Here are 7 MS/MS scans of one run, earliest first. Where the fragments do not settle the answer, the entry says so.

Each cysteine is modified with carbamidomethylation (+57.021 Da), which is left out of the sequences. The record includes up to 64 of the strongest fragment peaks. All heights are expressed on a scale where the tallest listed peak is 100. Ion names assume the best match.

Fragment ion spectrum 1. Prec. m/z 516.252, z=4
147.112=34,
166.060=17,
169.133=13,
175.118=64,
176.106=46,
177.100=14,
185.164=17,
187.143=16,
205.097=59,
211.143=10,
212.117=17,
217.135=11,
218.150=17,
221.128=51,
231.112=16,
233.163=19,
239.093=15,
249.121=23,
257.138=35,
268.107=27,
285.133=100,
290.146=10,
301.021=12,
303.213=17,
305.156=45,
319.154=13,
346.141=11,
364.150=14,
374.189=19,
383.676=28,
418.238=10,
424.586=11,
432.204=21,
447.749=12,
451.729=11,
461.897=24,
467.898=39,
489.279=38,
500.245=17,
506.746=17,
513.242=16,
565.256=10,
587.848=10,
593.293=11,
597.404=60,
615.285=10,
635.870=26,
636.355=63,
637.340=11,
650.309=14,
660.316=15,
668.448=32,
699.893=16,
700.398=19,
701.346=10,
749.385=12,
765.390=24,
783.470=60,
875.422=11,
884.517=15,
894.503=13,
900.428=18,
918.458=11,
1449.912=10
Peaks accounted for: 175.118: y1 +R, 290.146: y2 +D, 418.238: y3 +K, 489.279: y4 +A, 636.355: y5 +F, 765.390: y6 +E, 451.729: y7^2 +H, 701.346: y11^2, 467.898: y11^3, 285.133: b2 +FH, 432.204: b3 +F, 660.316: b5 +LD, 374.189: y6-H2O^2, 500.245: y8-H2O^2, 565.256: y9-NH3^2, 257.138: a2, 513.242: internal-HFLD
Best hit: FHFLDVREDHEFAKDR via the M+1 peak
Match probability: 0.99
Molecular formula: C93H133N27O27

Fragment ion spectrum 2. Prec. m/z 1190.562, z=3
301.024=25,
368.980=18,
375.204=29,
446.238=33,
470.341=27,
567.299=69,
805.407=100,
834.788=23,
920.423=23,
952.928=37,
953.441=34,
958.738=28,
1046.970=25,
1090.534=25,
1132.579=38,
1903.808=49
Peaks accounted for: 567.299: y5, 805.407: y7 +HT, 920.423: y8 +D, 1132.579: y10 +VI, 1903.808: y18, 375.204: b3 +FVQ, 446.238: b4 +A, 1090.534: b9
Best hit: FVQALQHEHLTCAKPGCGGPMDVIDHTPHSAR via the M+3 peak
Match probability: 0.60

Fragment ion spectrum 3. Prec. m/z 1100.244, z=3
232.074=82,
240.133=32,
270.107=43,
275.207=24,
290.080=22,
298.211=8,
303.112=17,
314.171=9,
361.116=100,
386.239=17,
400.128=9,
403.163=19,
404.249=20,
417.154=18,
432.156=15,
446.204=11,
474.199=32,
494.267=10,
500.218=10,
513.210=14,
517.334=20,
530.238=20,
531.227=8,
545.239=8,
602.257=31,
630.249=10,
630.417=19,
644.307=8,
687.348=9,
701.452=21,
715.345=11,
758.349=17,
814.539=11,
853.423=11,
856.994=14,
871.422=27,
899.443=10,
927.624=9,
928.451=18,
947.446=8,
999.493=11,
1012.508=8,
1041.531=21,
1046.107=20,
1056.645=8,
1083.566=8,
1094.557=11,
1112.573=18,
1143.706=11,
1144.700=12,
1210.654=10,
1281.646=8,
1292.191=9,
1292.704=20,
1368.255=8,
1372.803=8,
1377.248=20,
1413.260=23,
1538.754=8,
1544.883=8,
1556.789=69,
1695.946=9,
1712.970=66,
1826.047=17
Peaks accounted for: 275.207: y2 +KK, 404.249: y3 +E, 517.334: y4 +I, 630.417: y5 +L, 701.452: y6 +A, 814.539: y7 +L, 927.624: y8 +L, 1143.706: y10 +SE, 1372.803: y12 +TQ, 1544.883: y14 +AT, 1712.970: y16 +PA, 856.994: y16^2, 1826.047: y17 +L, 1046.107: y19^2 +HK, 1210.654: y22^2 +VDD, 1292.191: y23^2 +Y, 1377.248: y25^2 +GI, 232.074: b2 +AC, 361.116: b3 +E, 474.199: b4 +L, 545.239: b5 +A, 602.257: b6 +G, 715.345: b7 +I, 386.239: y3-H2O, 1695.946: y16-NH3, 1368.255: y25-H2O^2, 446.204: a4, 687.348: a7, 240.133: internal-PAA, 290.080: internal-CE, 298.211: internal-LLA, 314.171: internal-ELA, 403.163: internal-CEL, 494.267: internal-DHKL, 1144.700: y10+i
Best hit: ACELAGIYVDDHKLPAATTQSELLALIEKK via the M+1 peak
Match probability: 0.99
Molecular formula: C146H241N37O47S

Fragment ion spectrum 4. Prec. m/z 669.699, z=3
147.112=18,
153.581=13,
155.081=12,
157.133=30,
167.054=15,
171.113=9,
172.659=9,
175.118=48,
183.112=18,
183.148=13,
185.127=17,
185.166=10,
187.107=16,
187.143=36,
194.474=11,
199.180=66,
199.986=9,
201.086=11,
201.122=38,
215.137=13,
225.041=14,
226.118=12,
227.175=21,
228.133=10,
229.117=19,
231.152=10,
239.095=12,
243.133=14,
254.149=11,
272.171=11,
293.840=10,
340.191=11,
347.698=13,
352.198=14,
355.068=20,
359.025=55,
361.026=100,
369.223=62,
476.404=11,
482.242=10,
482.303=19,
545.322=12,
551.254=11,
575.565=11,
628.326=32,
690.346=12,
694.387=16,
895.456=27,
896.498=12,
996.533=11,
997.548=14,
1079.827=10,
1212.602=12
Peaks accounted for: 175.118: y1 +R, 272.171: y2 +P, 369.223: y3 +P, 482.303: y4 +L, 694.387: y6 +PD, 347.698: y6^2, 895.456: y9 +GSG, 227.175: b2 +LL, 896.498: b9, 352.198: y3-NH3, 199.180: a2
Best hit: LLDGVDGLLLTGSGPDLPPR via the M+2 peak
Match probability: 0.90
Molecular formula: C89H149N23O29

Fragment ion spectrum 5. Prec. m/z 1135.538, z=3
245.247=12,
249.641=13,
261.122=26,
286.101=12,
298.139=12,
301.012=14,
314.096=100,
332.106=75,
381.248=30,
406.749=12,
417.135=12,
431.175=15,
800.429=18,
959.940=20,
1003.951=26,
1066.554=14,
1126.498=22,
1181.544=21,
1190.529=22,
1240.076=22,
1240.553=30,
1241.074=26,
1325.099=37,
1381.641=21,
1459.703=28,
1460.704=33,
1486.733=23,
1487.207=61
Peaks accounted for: 800.429: y6, 1459.703: y11, 959.940: y15^2, 1190.529: y19^2, 1240.076: y20^2 +V, 1325.099: y22^2 +GI, 1381.641: y23^2 +I, 1486.733: y25^2 +PI, 332.106: b3 +DSE, 431.175: b4 +V, 314.096: b3-H2O, 381.248: internal-PIIG, 1460.704: y11+i
Best hit: DSEVPIIGIVENMSGLECPHCHQHIEVFR via the M+2 peak
Match probability: 0.90
Molecular formula: C146H228N42O46S3

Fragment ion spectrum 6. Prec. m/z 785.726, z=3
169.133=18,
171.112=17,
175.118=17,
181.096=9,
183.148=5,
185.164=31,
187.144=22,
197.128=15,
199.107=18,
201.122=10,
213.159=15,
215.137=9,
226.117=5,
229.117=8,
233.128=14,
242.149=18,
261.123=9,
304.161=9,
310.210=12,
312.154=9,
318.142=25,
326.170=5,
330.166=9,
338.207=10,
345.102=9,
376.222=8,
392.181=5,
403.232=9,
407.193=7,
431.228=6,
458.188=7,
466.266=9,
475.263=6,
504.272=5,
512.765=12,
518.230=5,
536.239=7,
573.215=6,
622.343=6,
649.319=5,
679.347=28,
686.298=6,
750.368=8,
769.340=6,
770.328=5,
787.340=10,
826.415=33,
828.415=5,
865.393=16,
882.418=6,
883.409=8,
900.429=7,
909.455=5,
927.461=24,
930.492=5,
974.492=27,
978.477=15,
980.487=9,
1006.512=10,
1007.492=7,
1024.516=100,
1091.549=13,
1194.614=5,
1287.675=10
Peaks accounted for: 175.118: y1 +R, 475.263: y4 +QTA, 679.347: y6 +GF, 826.415: y7 +F, 927.461: y8 +T, 1024.516: y9 +P, 512.765: y9^2, 1194.614: y11 +GI, 215.137: b2 +TI, 330.166: b3 +D, 787.340: b7, 900.429: b8 +L, 909.455: y8-H2O, 1006.512: y9-H2O, 1007.492: y9-NH3, 197.128: b2-H2O, 312.154: b3-H2O, 769.340: b7-H2O, 770.328: b7-NH3, 882.418: b8-H2O, 883.409: b8-NH3, 187.144: a2, 171.112: internal-GI, 181.096: internal-PT-H2O, 199.107: internal-PT, 201.122: internal-ID-CO, 229.117: internal-ID, 233.128: internal-PY-CO, 261.123: internal-PY, 318.142: internal-PYG, 326.170: internal-DLP, 345.102: internal-DND, 431.228: internal-LPYG, 458.188: internal-IDND
Best hit: TIDNDLDLPYGIPTFGFQTAR via the M+1 peak
Match probability: 0.99
Molecular formula: C107H160N26O34

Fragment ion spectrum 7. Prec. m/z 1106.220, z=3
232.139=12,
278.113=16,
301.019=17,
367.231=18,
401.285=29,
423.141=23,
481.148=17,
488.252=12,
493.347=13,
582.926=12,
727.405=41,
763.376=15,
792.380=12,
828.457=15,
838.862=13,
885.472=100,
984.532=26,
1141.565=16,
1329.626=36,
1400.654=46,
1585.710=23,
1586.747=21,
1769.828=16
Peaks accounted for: 401.285: y3 +LIR, 727.405: y7, 828.457: y8 +T, 885.472: y9 +G, 984.532: y10 +V, 1329.626: y13 +DDD, 1400.654: y14 +A, 1141.565: b11, 278.113: internal-YN
Best hit: GLSENDVLELALLSLYNAADDDVGTGGPDLIR via the M+1 peak
Match probability: 0.90
Molecular formula: C143H231N37O53

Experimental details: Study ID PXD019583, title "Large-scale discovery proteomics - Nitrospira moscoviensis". Organism of origin: Nitrospira moscoviensis. Sample conditions: run type: fraction series; strain: M-1; genome: NZ_CP011801.1; material: cells; medium: NOB mineral salts medium with nitrite; setting: membrane bioreactor, steady state; extract: soluble protein fraction, high pH reversed-phase fractionated; fraction: high pH fraction 6. Proteins were proteolysed with trypsin. The instrument in this experiment was Q Exactive.